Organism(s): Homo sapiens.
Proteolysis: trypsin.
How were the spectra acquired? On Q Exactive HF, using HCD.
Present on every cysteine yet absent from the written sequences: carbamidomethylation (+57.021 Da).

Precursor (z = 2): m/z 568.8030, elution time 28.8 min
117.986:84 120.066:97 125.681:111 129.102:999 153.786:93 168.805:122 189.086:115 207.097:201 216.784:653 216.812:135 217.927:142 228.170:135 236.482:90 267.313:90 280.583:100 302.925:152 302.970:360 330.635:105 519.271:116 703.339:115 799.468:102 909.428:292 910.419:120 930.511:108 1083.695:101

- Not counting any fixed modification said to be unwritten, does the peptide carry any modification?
  Nope.

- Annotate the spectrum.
  120.066: y1, 207.097: y2, 909.428: y9, 519.271: y10 2+, 228.170: b2, 799.468: b8, 930.511: b9, 189.086: y2-H2O

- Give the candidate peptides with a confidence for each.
  VKGEKSGLMST
Probability correct: 0.99

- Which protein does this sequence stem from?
  U4/U6 small nuclear ribonucleoprotein Prp31 (PRPF31, Q8WWY3), residues 489 to 499.

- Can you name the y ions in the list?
  y1, y2, y9 and y10.